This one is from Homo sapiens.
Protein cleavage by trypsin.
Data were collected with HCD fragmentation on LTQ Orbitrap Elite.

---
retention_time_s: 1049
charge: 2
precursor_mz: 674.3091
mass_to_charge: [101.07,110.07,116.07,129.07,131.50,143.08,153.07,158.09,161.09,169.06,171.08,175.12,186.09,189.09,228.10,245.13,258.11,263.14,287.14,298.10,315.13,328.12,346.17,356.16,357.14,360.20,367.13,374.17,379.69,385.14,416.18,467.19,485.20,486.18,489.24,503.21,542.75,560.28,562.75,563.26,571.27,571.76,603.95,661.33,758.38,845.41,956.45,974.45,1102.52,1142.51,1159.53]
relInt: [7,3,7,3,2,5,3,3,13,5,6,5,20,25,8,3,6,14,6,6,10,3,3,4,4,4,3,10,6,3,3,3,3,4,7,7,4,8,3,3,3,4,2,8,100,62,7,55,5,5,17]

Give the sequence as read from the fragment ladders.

The precursor, m/z 674.3091 with charge state 2+, has neutral mass 1346.604 Da.

Stepping through the y ions from the C-terminus, beginning from water plus a proton (19.018):
y1 175.12: +156.10 = R
y3 360.20: +185.08 = a gap that may be A + N, or G + Q (this step gives no order)
y4 489.24: +129.04 = E
y5 560.28: +71.04 = A
y6 661.33: +101.05 = T
y7 758.38: +97.05 = P
y8 845.41: +87.03 = S
y9 974.45: +129.04 = E
y10 1102.52: +128.07 = Q
y11 1159.53: +57.01 = G
Delta (MH+ - last y): 188.08 = a gap that may be G + M, or S + T (this step gives no order)

b ladder, starting at 1.007 for a proton, read from the N-terminus:
b2 189.09: +188.08 = a gap that may be S + T (this step gives no order)
b4 374.17: +185.08 = a gap that may be A + N, or G + Q (this step gives no order)
b5 503.21: +129.04 = E

These steps get as far as [188.08 Da]GQESPTAE[185.08 Da]R, leaving the gaps open.

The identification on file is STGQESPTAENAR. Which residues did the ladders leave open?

188.08 = ST (calculated 188.080)
185.08 = NA (calculated 185.080)
Calculated mass 1346.606 Da; observed 1346.604 Da.

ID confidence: near certain, 99%
Interpreted peaks:
y1 175.12
y3 360.20
y4 489.24
y5 560.28
y6 661.33
y7 758.38
y7++ 379.69
y8 845.41
y9 974.45
y10 1102.52
y11 1159.53
b2 189.09
b4 374.17
b5 503.21
y1-NH3 158.09
y9-H2O 956.45
y10-H2O++ 542.75
y11-NH3 1142.51
y11-H2O++ 571.27
y11-NH3++ 571.76
b2-H2O 171.08
b3-H2O 228.10
b4-H2O 356.16
b4-NH3 357.14
b5-H2O 485.20
b5-NH3 486.18
a2 161.09
a4 346.17
GQ internal 186.09
QE internal 258.11
TGQ internal 287.14
GQE internal 315.13
TGQE internal 416.18
imm Q 101.07